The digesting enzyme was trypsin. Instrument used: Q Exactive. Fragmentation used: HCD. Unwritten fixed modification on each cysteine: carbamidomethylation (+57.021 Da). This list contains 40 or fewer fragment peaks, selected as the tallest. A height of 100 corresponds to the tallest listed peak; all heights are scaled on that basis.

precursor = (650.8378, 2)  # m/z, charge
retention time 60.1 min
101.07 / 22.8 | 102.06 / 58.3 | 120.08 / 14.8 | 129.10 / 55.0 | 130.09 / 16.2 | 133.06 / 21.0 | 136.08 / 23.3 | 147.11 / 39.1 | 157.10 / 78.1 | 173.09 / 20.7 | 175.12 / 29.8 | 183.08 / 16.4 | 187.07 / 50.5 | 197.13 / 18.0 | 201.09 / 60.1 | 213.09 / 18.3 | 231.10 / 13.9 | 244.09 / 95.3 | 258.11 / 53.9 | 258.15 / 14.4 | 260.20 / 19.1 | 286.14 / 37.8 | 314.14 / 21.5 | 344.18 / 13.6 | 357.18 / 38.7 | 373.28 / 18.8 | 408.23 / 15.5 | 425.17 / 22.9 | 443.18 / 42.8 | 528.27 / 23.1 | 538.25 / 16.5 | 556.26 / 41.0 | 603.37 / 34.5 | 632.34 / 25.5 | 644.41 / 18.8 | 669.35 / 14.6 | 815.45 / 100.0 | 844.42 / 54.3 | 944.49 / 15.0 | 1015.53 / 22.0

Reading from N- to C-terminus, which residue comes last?
It is lysine (K).

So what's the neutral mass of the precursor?
The expression (m/z − 1.00728) × 2 evaluates to 1299.661 Da.

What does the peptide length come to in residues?
12 residues in total.

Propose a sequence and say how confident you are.
VGEAEPDTELLK
Probability correct: 0.99
Close rivals: none in contention

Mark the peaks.
Imm-E 102.06
a(2) 129.10
y(1)-NH3 130.09
y(1) 147.11
b(2) 157.10
int(GEA) 258.11
a(3) 258.15
y(2) 260.20
b(3) 286.14
int(PDT) 314.14
int(TEL) 344.18
b(4) 357.18
y(3) 373.28
y(7)++ 408.23
int(EPDT) 443.18
int(PDTEL) 556.26
y(5) 603.37
int(PDTELL) 669.35
y(7) 815.45
y(8) 944.49
y(9) 1015.53

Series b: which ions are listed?
b2, b3 and b4.